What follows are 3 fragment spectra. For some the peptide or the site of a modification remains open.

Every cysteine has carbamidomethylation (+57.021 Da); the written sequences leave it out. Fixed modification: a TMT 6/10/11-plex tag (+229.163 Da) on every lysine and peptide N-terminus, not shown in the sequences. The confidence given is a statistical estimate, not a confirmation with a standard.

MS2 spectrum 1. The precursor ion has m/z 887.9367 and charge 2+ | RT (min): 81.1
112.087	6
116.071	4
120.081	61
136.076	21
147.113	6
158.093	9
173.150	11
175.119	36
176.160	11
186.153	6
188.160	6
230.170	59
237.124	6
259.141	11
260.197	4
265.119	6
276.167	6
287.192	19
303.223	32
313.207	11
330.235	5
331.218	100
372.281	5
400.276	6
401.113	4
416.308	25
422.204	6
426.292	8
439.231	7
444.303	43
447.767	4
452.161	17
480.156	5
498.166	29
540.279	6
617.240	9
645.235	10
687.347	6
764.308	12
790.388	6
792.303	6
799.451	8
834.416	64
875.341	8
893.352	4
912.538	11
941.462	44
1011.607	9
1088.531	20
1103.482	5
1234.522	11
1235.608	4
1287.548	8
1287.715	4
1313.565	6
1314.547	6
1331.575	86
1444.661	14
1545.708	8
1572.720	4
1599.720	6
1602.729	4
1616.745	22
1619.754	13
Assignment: TIPMD(-18.01)GDFFTYTR - uncertain, 45% or TIPMDGD(-18.01)FFTYTR - uncertain, 45%
These differ only in where the modification sits.
Marked peaks (top candidate): 112.087: imm R-NH3, 120.081: imm F, 136.076: imm Y, 158.093: y1-NH3, 175.119: y1, 230.170: cleaved tag, 237.124: internal-TY-CO, 259.141: y2-NH3, 265.119: internal-TY, 276.167: y2, 303.223: a1, 331.218: b1, 401.113: internal-MD(-18.01)GD, 416.308: a2, 422.204: y3-NH3, 426.292: b2-H2O, 439.231: y3, 444.303: b2, 498.166: internal-PMD(-18.01)GD, 540.279: y4, 645.235: internal-PMD(-18.01)GDF, 687.347: y5, 834.416: y6, 941.462: b7, 1088.531: b8, 1103.482: y9, 1234.522: y10, 1235.608: b9, 1313.565: y11-H2O, 1314.547: y11-NH3, 1331.575: y11, 1444.661: y12

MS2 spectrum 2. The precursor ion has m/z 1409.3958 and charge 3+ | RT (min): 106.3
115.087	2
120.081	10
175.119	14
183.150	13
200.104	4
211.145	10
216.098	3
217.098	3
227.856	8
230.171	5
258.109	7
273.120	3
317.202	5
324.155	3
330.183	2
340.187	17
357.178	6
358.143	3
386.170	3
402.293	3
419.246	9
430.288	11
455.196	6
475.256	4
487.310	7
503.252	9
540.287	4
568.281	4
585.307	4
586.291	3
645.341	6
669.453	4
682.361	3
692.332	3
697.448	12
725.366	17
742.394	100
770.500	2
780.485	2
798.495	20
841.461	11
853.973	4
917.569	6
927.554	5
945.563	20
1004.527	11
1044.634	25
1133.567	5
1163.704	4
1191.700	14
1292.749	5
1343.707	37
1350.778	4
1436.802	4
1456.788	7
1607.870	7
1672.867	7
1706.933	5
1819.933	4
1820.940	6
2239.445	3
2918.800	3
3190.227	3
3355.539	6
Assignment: SIGPLTFVFTGSGNVSQGAQEVFSELPIEYVPPEMLR via the M+1 peak - secure, 98%
Marked peaks: 120.081: imm F, 175.119: y1, 183.150: internal-PL-CO, 200.104: internal-AQ, 211.145: internal-PL, 216.098: internal-SQ, 230.171: cleaved tag, 258.109: internal-QE, 273.120: internal-SQG, 317.202: b1, 324.155: internal-PPE, 340.187: internal-ELP, 357.178: internal-QEV, 358.143: internal-PEM, 386.170: internal-GAQE, 402.293: a2, 419.246: y3, 430.288: b2, 455.196: internal-PPEM, 487.310: b3, 503.252: internal-PIEY, 568.281: internal-PPEML, 645.341: y5, 669.453: a5, 697.448: b5, 725.366: y6-NH3, 742.394: y6, 770.500: a6, 780.485: b6-H2O, 798.495: b6, 841.461: y7, 917.569: a7, 927.554: b7-H2O, 945.563: b7, 1004.527: y8, 1044.634: b8, 1133.567: y9, 1163.704: a9, 1191.700: b9, 1292.749: b10, 1343.707: y11, 1436.802: b12, 1456.788: y12, 1607.870: b14, 1672.867: y14, 1706.933: b15, 1819.933: y15, 1820.940: y15 M+1

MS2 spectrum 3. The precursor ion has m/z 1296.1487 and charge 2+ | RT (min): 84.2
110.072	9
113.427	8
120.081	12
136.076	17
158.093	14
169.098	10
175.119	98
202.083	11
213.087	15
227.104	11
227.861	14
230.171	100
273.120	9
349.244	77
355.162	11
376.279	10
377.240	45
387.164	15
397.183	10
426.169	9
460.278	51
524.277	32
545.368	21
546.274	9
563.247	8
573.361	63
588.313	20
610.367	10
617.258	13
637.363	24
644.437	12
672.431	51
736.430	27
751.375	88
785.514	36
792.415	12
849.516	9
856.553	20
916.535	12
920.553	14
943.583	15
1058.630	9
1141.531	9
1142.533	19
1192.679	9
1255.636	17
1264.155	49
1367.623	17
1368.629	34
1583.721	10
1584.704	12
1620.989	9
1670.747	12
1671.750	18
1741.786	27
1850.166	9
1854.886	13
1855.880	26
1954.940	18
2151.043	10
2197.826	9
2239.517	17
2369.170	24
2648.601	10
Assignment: FM(+15.99)LVLASNTPEQFDYAINDR via the M+2 peak - uncertain, 55% or FM(+15.99)LVLASN(+0.98)TPEQFDYAINDR via the M+1 peak - uncertain, 40%
Either deamidation, or the instrument picked a heavier isotope.
Source protein: ATPase family AAA domain-containing protein 3A homolog (bor, Q9VEX6)
Location: 453-472
Marked peaks (top candidate): 120.081: imm F, 136.076: imm Y, 158.093: y1-NH3, 175.119: y1, 230.171: cleaved tag, 273.120: y2-NH3, 349.244: a1, 355.162: internal-PEQ, 377.240: b1, 387.164: y3-NH3, 426.169: internal-FDY, 460.278: b2-CH4SO, 524.277: b2, 573.361: b3-CH4SO, 588.313: y5, 617.258: internal-PEQFD, 637.363: b3, 672.431: b4-CH4SO, 736.430: b4, 751.375: y6, 785.514: b5-CH4SO, 849.516: b5, 856.553: b6-CH4SO, 920.553: b6, 943.583: b7-CH4SO, 1141.531: y9, 1142.533: y9 M+1, 1367.623: y11, 1368.629: y11 M+1

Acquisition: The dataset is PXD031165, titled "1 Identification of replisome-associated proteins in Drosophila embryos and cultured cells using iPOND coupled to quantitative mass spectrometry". Species of origin: Drosophila melanogaster. Protease: trypsin. Acquired with HCD fragmentation.